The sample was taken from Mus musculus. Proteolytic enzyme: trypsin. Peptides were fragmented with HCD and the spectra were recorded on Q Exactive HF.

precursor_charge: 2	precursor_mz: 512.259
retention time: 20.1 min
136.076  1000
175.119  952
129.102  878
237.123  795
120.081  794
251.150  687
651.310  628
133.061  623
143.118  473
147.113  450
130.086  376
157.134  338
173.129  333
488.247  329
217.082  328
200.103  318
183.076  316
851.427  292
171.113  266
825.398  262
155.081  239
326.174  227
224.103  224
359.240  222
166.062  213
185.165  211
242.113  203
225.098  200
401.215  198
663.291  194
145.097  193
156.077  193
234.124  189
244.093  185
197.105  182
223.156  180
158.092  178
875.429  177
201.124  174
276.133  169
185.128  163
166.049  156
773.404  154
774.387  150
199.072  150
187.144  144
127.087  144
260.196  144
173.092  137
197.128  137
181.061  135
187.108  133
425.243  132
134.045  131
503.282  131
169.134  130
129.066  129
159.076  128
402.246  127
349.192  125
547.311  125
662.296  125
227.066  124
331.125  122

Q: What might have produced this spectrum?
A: ATSLYSPER, probability 99%

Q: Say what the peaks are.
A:
imm(Y)	136.076
a2	145.097
b2-H2O	155.081
y1-NH3	158.092
b2	173.092
y1	175.119
b3-H2O	242.113
y3	401.215
y4	488.247
y5	651.310
y7	851.427